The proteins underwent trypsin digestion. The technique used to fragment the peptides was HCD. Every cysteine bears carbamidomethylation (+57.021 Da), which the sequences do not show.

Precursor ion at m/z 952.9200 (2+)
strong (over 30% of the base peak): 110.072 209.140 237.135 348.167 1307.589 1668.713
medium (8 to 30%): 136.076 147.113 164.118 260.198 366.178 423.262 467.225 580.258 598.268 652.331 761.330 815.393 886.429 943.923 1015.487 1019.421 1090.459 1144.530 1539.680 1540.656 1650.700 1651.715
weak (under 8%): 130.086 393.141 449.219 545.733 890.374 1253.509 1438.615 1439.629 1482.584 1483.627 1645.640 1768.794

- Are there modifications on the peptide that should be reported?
  Yep: deamidation on Q3.

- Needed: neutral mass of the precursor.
  Using (m/z − 1.00728) × 2, the mass is 1903.825 Da.

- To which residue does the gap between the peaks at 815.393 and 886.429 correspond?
  It works out to 71.036, which fits alanine (A) (residue mass 71.037).

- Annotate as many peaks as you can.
  y1 = 147.11; y2 = 260.20; y3 = 423.26; y5 = 652.33; y6 = 815.39; y7 = 886.43; y8 = 1015.49; y9 = 1144.53; y10 = 1307.59; y11 = 1438.62; y12 = 1539.68; y13 = 1668.71; b2 = 237.14; b3 = 366.18; b4 = 467.23; b5 = 598.27; b6 = 761.33; b7 = 890.37; b8 = 1019.42; b9 = 1090.46; b9^2+ = 545.73; b10 = 1253.51; b12 = 1482.58; b13 = 1645.64; y1-NH3 = 130.09; y13-H2O = 1650.70; y13-NH3 = 1651.72; b3-H2O = 348.17; b4-H2O = 449.22; b5-H2O = 580.26; a2 = 209.14; parent-H2O^2+ = 943.92; int. YND = 393.14; H immonium = 110.07; Y immonium = 136.08; y11 isotope = 1439.63

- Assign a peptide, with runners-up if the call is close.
  1. HVQ(deam)TMYEEAYNDYLK (very strong)

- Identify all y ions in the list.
  y1, y2, y3, y5, y6, y7, y8, y9, y10, y11, y12 and y13.

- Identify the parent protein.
  Tetraspanin-2 (TSPAN2, O60636), residues 119 to 133.

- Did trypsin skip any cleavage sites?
  Zero.